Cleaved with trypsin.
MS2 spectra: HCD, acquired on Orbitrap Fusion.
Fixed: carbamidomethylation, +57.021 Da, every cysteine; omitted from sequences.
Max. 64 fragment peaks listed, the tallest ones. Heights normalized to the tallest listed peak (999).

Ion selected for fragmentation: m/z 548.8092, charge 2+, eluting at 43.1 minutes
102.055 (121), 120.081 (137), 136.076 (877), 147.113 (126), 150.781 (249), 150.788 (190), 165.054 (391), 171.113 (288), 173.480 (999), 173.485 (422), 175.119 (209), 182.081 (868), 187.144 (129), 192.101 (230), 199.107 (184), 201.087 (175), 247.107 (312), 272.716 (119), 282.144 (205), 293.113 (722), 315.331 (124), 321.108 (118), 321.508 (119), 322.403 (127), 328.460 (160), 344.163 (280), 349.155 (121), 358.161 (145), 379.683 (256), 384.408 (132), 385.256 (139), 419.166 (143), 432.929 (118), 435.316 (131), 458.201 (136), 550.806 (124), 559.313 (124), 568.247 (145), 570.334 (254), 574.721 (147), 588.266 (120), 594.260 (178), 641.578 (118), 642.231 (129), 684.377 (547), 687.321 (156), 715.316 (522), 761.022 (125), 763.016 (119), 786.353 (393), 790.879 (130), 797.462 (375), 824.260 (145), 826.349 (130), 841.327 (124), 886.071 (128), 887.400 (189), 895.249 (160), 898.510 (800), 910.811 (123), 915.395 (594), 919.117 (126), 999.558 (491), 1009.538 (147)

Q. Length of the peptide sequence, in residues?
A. 10 residues.

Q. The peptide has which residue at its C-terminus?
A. That is arginine (R).

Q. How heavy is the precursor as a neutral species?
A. 1095.604 Da, from (m/z − 1.00728) × 2.

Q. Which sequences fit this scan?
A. PTTLNGQPLR
Confidence in the match: confident, 99%

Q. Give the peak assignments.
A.
a2 171.113
y1 175.119
b2 199.107
b3-H2O 282.144
y3 385.256
y5 570.334
y6 684.377
y7 797.462
y8 898.510
y9 999.558